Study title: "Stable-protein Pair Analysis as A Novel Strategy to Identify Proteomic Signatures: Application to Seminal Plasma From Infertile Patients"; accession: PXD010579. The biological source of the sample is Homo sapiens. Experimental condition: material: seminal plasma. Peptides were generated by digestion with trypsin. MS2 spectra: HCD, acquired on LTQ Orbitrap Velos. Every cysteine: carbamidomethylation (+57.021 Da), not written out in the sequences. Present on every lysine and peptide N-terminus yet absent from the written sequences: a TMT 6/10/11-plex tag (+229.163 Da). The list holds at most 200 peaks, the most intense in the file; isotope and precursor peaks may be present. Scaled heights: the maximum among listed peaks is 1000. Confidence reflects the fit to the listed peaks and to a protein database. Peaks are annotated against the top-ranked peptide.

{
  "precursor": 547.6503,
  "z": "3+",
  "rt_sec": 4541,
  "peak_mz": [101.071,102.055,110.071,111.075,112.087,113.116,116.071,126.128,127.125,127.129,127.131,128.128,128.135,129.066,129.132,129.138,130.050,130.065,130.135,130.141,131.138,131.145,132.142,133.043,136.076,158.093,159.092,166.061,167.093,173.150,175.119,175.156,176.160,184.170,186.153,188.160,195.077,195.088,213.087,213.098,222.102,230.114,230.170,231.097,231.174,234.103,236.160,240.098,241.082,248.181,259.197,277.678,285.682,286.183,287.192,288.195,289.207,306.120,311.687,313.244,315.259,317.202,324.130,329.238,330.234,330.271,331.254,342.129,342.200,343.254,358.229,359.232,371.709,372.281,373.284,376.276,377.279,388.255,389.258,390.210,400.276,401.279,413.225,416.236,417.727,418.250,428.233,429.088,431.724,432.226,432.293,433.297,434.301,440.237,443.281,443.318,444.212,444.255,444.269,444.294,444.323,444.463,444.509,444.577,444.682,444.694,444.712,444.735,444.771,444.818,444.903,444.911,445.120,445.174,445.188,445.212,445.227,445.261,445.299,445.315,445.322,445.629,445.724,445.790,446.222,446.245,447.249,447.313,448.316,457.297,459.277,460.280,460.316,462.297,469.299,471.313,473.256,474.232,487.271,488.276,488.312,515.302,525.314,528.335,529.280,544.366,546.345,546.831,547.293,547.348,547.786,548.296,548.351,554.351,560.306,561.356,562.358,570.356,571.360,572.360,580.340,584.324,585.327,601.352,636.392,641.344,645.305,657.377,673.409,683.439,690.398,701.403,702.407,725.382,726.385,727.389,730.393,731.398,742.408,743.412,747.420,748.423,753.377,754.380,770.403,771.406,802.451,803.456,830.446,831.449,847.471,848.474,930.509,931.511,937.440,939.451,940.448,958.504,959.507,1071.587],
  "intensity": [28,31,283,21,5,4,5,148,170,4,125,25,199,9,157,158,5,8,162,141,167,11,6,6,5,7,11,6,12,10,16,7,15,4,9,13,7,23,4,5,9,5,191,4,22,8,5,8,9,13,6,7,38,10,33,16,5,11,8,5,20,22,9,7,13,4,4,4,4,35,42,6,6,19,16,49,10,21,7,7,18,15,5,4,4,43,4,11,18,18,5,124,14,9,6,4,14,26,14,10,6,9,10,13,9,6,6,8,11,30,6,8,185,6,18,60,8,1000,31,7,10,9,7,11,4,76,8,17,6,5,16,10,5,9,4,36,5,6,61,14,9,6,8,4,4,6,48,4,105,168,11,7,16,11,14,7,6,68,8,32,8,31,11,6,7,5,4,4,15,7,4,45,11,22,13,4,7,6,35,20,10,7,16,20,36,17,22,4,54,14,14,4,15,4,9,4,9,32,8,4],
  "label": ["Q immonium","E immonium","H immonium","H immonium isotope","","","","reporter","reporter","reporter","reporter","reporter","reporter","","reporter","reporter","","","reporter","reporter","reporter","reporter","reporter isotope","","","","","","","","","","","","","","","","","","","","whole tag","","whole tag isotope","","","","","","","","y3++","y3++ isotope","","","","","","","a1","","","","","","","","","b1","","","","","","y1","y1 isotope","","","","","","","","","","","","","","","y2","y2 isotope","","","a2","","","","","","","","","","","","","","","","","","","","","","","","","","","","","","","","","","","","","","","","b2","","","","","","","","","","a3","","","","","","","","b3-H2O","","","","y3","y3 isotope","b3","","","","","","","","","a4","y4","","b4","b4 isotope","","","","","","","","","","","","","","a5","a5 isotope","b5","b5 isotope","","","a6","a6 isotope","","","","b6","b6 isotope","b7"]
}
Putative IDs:
#1 IQTEEQIHGK (0.99)
Modifications: only the fixed ones
Formula: C66[13C]8H123N17[15N]2O22
Monoisotopic mass: 1639.9299 Da
Precursor error: -0.5 ppm
Explained intensity: 46%
Bonds covered: 9 of 9
Source protein: Semenogelin-2 (SEMG2, Q02383)
Residues whose order the peaks leave open: none